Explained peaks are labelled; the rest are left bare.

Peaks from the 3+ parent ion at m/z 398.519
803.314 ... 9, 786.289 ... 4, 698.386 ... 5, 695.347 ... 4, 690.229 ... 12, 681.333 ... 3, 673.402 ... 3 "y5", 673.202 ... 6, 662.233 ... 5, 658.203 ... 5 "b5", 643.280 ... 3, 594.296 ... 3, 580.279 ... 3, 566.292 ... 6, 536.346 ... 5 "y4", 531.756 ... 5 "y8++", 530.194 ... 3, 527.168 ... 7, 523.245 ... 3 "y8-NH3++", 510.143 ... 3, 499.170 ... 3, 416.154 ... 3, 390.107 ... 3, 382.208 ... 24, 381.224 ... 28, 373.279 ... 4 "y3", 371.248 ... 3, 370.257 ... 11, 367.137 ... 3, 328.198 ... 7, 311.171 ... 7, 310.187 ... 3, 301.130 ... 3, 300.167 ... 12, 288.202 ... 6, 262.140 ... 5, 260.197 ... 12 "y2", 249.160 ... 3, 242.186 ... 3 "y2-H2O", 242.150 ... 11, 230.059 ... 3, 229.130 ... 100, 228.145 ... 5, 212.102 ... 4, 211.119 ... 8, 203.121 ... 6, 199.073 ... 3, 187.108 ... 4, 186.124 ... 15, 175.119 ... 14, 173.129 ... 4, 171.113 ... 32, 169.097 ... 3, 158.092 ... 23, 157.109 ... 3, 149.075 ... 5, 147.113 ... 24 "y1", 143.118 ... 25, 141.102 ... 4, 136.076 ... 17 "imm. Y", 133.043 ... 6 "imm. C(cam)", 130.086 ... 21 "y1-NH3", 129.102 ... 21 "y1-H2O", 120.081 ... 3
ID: MC[+57.0215]NDHYILK - firm, 99%
Molecular formula: C51H80N14O15S2; Bonds covered: 6 of 8; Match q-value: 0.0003; Cleavage: one end was not made by the enzyme

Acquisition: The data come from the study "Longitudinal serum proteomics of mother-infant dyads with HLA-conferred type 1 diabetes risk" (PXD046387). Taxon: Homo sapiens. Serum proteomes were profiled longitudinally in mother-infant dyads with HLA-conferred type 1 diabetes susceptibility, where infants were weaned to extensively hydrolyzed or regular infant formula. Maternal samples were taken in pregnancy, at delivery and postpartum, and infant samples from cord blood onward, to study feeding effects, dyad correlations and perinatal and age-related changes. Sample details: material: serum; clinical group: HLA-conferred type 1 diabetes risk; time: time of delivery. Proteolysis: trypsin. How were the spectra acquired? On Q Exactive HF, using HCD.